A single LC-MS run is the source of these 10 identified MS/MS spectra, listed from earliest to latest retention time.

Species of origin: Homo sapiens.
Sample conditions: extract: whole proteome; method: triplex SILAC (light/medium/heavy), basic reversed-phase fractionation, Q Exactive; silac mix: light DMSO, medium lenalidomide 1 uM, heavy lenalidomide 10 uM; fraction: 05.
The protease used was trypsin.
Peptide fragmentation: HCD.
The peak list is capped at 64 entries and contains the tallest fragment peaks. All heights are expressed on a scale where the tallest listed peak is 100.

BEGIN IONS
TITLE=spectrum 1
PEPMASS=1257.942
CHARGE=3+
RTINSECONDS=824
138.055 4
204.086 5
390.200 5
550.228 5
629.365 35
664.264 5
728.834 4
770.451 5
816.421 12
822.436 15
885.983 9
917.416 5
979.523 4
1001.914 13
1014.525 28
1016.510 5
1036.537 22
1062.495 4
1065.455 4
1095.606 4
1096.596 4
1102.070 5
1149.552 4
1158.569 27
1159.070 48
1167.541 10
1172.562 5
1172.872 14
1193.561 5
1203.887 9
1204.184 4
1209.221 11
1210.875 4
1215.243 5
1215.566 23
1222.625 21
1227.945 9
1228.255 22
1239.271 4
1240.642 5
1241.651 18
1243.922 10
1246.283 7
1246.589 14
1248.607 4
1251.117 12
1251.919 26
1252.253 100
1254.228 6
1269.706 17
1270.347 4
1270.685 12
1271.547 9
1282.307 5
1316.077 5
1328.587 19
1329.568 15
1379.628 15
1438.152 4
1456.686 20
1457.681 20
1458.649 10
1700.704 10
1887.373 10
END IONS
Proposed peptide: KKQQEKEDKDEKKKGEDEDKGPPC[Carbamidomethyl]GPVNC[Carbamidomethyl]NEK
Probability: 90%
Calculated monoisotopic mass: 3770.7840 Da
Species: Homo sapiens
Order taken from the database: K2-K6, E7-D8, K9-E11, G15-D17, E18-D19, P22-C24, G25-V27, N30-K32
Annotation:
1252.25  precursor-NH3 3+
1159.07  b19 2+ iso1
1014.53  b8
1158.57  b19 2+
1251.92  precursor-H2O 3+
1036.54  b17 2+
1222.63  b20 2+
1457.68  y13 iso1
1456.69  y13
1328.59  y12
1379.63  y24 2+
1251.12  b21 2+
1700.70  y15
885.98  b14 2+
1271.55  y11
664.26  y5
770.45  b6
550.23  y4
1215.24  y31 3+
390.20  y3
917.42  y8
1193.56  y21 2+
1149.55  b19-H2O 2+
1065.46  y19 2+
728.83  y13 2+

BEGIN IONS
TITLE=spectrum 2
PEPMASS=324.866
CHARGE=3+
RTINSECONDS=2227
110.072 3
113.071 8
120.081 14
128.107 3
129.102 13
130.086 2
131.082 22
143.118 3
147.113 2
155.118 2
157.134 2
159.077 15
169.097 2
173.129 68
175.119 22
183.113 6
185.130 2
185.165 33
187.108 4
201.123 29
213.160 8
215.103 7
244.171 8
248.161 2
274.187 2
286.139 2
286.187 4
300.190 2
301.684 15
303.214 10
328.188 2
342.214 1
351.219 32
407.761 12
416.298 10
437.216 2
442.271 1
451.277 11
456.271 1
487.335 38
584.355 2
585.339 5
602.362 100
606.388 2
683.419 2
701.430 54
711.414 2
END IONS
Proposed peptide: ASLVDAIKR
Probability: 99%
Calculated monoisotopic mass: 971.5764 Da
Species: Homo sapiens
Order taken from the database: none
Annotation:
602.36  y5
173.13  internal SL-CO
701.43  y6
487.34  y4
185.17  internal LV-CO
351.22  y6 2+
201.12  internal SL
131.08  a2
175.12  y1
301.68  y5 2+
159.08  b2
407.76  y7 2+
451.28  y8 2+
416.30  y3
303.21  y2
213.16  internal LV
244.17  y4 2+
215.10  internal VD
183.11  internal SL-H2O
585.34  y5-NH3
187.11  internal VD-CO
286.19  y2-NH3
157.13  internal AI-CO
286.14  internal VDA
328.19  internal LVD
683.42  y6-H2O
584.36  y5-H2O
185.13  internal AI
300.19  internal SLV
342.21  y6-H2O 2+
442.27  y8-H2O 2+

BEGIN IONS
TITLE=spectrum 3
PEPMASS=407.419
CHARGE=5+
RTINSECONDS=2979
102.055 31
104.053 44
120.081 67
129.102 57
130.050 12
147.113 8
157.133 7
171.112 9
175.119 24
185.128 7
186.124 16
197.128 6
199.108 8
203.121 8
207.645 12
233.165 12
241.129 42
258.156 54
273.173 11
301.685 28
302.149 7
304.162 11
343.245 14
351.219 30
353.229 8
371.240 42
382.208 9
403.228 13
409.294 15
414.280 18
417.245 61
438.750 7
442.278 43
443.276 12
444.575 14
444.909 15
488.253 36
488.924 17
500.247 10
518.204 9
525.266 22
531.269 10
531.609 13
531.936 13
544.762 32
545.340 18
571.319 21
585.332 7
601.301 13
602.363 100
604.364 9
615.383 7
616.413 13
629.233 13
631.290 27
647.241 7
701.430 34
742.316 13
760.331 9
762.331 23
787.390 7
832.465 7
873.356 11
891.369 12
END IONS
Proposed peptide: TRLAEMDRDLMVGKLER
Probability: 99%
Calculated monoisotopic mass: 2032.0558 Da
Species: Homo sapiens
Order taken from the database: T1-R2, D7-D9
Annotation:
602.36  y5
417.25  y3
258.16  b2
104.05  M immonium
442.28  b4
371.24  b3
241.13  b2-NH3
488.25  y12 3+
701.43  y6
544.76  b9 2+
102.06  E immonium
351.22  y6 2+
301.69  y5 2+
175.12  y1
571.32  b5
545.34  y4
414.28  a4
186.12  b3 2+
444.91  y11 3+ iso1
343.25  a3
444.58  y11 3+
601.30  b10 2+
304.16  y2
273.17  y4 2+
531.27  y13 3+
500.25  internal DRDL
518.20  internal MDRD
353.23  b3-H2O
185.13  internal LA
832.47  y7
157.13  internal LA-CO
787.39  y13-H2O 2+
585.33  y5-NH3

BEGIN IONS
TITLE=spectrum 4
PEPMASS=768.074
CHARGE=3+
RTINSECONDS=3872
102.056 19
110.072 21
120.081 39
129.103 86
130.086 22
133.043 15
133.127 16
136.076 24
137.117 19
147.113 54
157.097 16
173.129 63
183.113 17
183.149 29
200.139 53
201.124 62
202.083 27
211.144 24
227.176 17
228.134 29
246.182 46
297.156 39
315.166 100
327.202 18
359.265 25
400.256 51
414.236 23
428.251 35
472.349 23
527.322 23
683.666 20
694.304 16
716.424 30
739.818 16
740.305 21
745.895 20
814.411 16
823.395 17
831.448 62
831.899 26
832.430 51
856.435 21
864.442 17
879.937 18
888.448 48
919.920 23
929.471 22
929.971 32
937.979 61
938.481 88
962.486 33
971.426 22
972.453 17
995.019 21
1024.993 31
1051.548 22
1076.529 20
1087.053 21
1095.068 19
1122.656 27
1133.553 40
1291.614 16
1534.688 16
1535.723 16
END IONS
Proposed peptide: LSNIVLKENGTGNMDEDLLVK
Probability: 99%
Calculated monoisotopic mass: 2301.1886 Da
Species: Homo sapiens
Order taken from the database: E8-N9, G10-T11, E16-D17
Annotation:
315.17  b3
938.48  y17 2+ iso1
129.10  y1-H2O
173.13  a2
201.12  b2
831.45  y7
937.98  y17 2+
147.11  y1
200.14  internal NI-CO
400.26  a4
888.45  y16 2+
246.18  y2
1133.55  y10
297.16  b3-H2O
428.25  b4
962.49  y8
929.97  y17-NH3 2+ iso1
716.42  y6
228.13  internal NI
202.08  internal SN
831.90  y15 2+
359.27  y3
527.32  b5
472.35  y4
414.24  internal SNIV
1051.55  y19 2+
130.09  y1-NH3
929.47  y17-NH3 2+
1076.53  y9
1095.07  y20 2+
102.06  E immonium
879.94  y16-NH3 2+
327.20  internal NIV
183.11  b2-H2O
227.18  internal LL
823.40  y15-NH3 2+
1291.61  y12
814.41  y7-NH3
1534.69  y14

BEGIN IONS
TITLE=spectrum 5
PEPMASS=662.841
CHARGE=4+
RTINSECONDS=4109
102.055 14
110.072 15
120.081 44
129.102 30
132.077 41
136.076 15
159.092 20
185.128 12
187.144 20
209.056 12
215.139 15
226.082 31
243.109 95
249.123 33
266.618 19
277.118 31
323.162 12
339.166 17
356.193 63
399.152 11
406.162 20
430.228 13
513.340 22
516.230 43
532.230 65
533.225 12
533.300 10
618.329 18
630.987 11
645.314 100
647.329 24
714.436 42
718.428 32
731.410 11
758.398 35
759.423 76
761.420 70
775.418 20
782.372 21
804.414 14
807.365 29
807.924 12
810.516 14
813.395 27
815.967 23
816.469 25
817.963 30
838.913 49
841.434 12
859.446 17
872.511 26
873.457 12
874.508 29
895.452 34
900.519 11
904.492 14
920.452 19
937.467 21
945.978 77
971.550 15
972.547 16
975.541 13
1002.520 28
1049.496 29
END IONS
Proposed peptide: RC[Carbamidomethyl]NTLITLIERENMELEEKEK
Probability: 90%
Calculated monoisotopic mass: 2647.3309 Da
Species: Homo sapiens
Order taken from the database: R1-T4, E10-E15, L16-K21
Annotation:
645.31  b5
945.98  y15 2+
532.23  b4
838.91  y13 2+
516.23  internal EEKE
758.40  b6
895.45  y14 2+
129.10  y1-H2O
1002.52  y16 2+
937.47  b15 2+
782.37  y12 2+
775.42  y6
266.62  b4 2+
859.45  b7
102.06  E immonium
430.23  b7 2+
323.16  b5 2+
841.43  b7-H2O
630.99  y15 3+

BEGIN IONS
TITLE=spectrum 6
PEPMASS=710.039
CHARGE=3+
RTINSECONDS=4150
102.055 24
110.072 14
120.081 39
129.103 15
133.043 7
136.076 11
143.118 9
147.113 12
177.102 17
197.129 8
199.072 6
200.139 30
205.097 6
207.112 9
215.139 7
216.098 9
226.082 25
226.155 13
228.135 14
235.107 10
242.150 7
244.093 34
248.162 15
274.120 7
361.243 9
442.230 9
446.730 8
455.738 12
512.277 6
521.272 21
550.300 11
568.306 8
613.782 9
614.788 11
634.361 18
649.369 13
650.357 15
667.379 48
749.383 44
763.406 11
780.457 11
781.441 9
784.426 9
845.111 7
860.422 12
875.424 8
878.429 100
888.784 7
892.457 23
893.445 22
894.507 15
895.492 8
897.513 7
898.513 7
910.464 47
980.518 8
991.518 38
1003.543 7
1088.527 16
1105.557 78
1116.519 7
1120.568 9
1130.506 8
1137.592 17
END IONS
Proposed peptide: ENPKVVNEINIEDLC[Carbamidomethyl]LTK
Probability: 99%
Calculated monoisotopic mass: 2127.0882 Da
Species: Homo sapiens
Order taken from the database: E1-N2, P3-V5, N7-E8
Annotation:
878.43  y7
1105.56  y9
667.38  b6
910.46  b8
749.38  y6
991.52  y8
244.09  b2
200.14  internal IN-CO
226.08  b2-H2O
102.06  a1
892.46  b8-H2O
893.45  b8-NH3
521.27  y4
634.36  y5
1137.59  b10
1088.53  y9-NH3
650.36  b6-NH3
248.16  y2
129.10  y1-H2O
228.14  internal IN
226.16  internal PK
649.37  b6-H2O
860.42  y7-H2O
147.11  y1
455.74  b8 2+
550.30  b5-H2O
763.41  b7-H2O
361.24  y3
216.10  a2
442.23  internal VVNE
1120.57  b10-NH3
446.73  b8-H2O 2+
568.31  b5
875.42  b15-H2O 2+
197.13  internal LT-H2O
215.14  internal LT
274.12  internal LC[Carbamidomethyl]
133.04  C(cam) immonium
512.28  b9 2+

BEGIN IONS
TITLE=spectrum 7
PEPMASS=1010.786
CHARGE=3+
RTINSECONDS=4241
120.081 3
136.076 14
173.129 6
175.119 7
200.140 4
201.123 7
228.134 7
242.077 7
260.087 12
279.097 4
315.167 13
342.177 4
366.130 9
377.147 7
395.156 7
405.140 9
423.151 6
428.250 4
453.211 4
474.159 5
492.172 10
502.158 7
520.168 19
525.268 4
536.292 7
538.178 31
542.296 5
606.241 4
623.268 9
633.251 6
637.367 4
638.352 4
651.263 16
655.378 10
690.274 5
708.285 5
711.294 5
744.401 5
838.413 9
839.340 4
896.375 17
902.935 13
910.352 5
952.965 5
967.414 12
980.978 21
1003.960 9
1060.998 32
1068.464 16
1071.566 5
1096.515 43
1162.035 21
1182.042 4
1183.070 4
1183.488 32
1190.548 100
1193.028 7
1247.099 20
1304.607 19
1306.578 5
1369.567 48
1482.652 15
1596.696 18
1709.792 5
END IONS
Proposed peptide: N[Deamidated]GSYDIGMAC[Carbamidomethyl]GVESMSLADRGNPGNITSR
Probability: 90%
Calculated monoisotopic mass: 3029.3277 Da
Species: Homo sapiens
Order taken from the database: N1-S3, G11-V12, S14-D19, R20-N22, P23-S28
Annotation:
1190.55  y23 2+
1096.52  y21 2+
1183.49  b23-H2O 2+
1061.00  y20 2+
538.18  b5
980.98  y19 2+
1162.04  y22 2+
1247.10  y24 2+
1304.61  y25 2+
520.17  b5-H2O
651.26  b6
136.08  Y immonium
902.94  y17 2+
260.09  b3
405.14  b4-H2O
623.27  a6
366.13  internal SYD
838.41  y16 2+
242.08  b3-H2O
395.16  a4
201.12  internal SL
175.12  y1
228.13  internal NI
536.29  y10 2+
173.13  internal SL-CO
633.25  b6-H2O
423.15  b4
690.27  b7-H2O
1071.57  y10
744.40  y7
708.29  b7
1182.04  y23-NH3 2+
279.10  internal YD
200.14  internal NI-CO

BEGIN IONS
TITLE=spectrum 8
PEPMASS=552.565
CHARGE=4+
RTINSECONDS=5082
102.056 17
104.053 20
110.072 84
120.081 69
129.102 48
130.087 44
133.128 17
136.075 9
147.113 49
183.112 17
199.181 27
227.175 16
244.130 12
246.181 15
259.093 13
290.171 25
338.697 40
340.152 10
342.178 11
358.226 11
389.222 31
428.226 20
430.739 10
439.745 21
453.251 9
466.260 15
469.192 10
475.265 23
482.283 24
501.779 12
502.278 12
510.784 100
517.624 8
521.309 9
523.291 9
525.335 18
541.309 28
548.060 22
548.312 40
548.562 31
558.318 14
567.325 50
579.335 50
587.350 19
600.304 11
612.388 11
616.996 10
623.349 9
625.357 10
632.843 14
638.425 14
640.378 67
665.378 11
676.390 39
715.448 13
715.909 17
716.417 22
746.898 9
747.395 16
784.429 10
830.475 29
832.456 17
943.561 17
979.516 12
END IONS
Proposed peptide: [Carbamyl]-RLDLVHTAALMLDKNNLVK
Probability: 99%
Calculated monoisotopic mass: 2206.2256 Da
Species: Homo sapiens
Order taken from the database: R1-D3
Annotation:
510.78  b9 2+
110.07  H immonium
640.38  b5
567.33  b10 2+
147.11  y1
129.10  y1-H2O
130.09  y1-NH3
548.31  precursor-NH3 4+
548.56  precursor-NH3 4+ iso1
389.22  b6 2+
830.48  y7
541.31  b4
475.27  b8 2+
548.06  precursor-H2O 4+
716.42  y13 2+ iso1
439.75  b7 2+
104.05  M immonium
428.23  b3
587.35  y5
943.56  y8
715.91  y13 2+
246.18  y2
466.26  b8-H2O 2+
632.84  b11 2+
558.32  b10-H2O 2+
715.45  y6
502.28  b9-H2O 2+ iso1
501.78  b9-H2O 2+
244.13  internal DK
342.18  internal NNL
358.23  y6 2+
665.38  y12 2+
430.74  b7-H2O 2+
784.43  y14 2+
617.00  b16 3+
523.29  y14 3+
746.90  b13 2+
623.35  b5-NH3

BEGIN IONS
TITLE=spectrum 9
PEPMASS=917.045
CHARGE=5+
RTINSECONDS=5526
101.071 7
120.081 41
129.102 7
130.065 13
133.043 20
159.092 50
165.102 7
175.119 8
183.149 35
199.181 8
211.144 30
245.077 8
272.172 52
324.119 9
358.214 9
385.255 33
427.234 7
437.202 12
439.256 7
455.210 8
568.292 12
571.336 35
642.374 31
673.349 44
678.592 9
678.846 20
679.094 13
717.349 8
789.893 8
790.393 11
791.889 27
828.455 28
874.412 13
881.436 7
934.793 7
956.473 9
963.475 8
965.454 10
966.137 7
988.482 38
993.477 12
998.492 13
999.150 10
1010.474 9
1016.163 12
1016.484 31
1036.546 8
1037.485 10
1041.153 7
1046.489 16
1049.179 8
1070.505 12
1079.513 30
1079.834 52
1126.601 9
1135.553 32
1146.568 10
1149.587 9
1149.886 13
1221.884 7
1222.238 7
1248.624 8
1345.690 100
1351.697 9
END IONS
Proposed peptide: EDPLLDKPTAQPIVQDHQEHPGLGSNC[Carbamidomethyl]C[Carbamidomethyl]VPLFC[Carbamidomethyl]WAWLPR
Probability: 85%
Calculated monoisotopic mass: 4580.1828 Da
Order taken from the database: E1-D2, P3-L4, D6-H20, P21-C28
Annotation:
1345.69  y10
272.17  y2
159.09  W immonium
673.35  y10 2+
120.08  F immonium
988.48  y7
183.15  internal PL-CO
571.34  y4
385.26  y3
1135.55  y8
642.37  y5
1079.51  b29 3+
211.14  internal PL
828.46  y6
133.04  C(cam) immonium
1046.49  b28 3+
568.29  b5
437.20  b4-H2O
1146.57  b20 2+
324.12  b3-H2O
358.21  internal PLF
245.08  b2
175.12  y1
1248.62  y9
455.21  b4
101.07  Q immonium
439.26  internal DPLL

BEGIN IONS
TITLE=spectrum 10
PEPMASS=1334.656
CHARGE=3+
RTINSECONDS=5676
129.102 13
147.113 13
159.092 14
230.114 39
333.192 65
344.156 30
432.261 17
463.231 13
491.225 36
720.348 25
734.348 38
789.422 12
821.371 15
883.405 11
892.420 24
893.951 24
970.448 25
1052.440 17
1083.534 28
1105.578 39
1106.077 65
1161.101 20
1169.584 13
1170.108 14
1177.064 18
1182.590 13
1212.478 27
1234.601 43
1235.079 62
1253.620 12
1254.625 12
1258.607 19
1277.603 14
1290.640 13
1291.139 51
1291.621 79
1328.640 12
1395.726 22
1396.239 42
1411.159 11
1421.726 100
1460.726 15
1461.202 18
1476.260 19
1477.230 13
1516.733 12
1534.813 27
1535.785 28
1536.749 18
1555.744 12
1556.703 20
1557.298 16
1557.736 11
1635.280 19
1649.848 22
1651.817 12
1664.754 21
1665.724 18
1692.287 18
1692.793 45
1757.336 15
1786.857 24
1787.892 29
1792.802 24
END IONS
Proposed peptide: TQNFKDSAC[Carbamidomethyl]C[Carbamidomethyl]PLLEQPNIVHDLPAAVLSYC[Carbamidomethyl]QVWK
Probability: 99%
Calculated monoisotopic mass: 4000.9274 Da
Species: Homo sapiens
Order taken from the database: T1-Q2, P11-E14, P16-V19, P23-A24, C30-Q31
Annotation:
1421.73  y12
1106.08  y19 2+ iso1
333.19  y2
1692.79  y29 2+ iso1
1396.24  y24 2+ iso1
230.11  b2
1105.58  y19 2+
734.35  b6
491.23  b4
344.16  b3
1083.53  y8
1212.48  b10
1534.81  y13
720.35  y5
970.45  y7
892.42  b8
893.95  y15 2+
1792.80  b15
1649.85  y14
1395.73  y24 2+
1664.75  b14
1161.10  y20-NH3 2+
1692.29  y29 2+
1177.06  b20 2+
432.26  y3
1052.44  b9
821.37  b7
159.09  W immonium
463.23  a4
129.10  y1-H2O
147.11  y1
1169.58  y20 2+
1182.59  y9
1555.74  y26 2+
1328.64  precursor-H2O 3+
1254.63  y10 iso1
1516.73  b27 2+
1253.62  y10
883.41  y6